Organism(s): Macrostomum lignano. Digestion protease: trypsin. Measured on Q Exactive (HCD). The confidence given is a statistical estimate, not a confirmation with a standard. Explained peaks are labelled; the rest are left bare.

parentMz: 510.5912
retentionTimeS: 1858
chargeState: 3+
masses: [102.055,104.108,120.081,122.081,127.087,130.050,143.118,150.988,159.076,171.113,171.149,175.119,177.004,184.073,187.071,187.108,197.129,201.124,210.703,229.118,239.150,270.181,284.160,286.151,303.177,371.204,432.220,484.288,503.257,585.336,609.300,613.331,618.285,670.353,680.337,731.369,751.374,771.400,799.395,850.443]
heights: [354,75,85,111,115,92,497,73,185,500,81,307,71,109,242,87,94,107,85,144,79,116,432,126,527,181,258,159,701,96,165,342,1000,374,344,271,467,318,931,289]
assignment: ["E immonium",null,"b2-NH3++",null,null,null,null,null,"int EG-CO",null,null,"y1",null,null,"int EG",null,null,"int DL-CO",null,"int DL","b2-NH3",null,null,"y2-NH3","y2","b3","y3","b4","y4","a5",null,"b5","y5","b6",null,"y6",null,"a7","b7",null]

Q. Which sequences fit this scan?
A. VRDLEGELDAEQR
Estimated probability: 99%

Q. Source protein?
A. Myosin heavy chain (BOX15_Mlig030327g1, A0A267EE99), residues 1816 to 1828 (not unique: other genes encoding it, 3).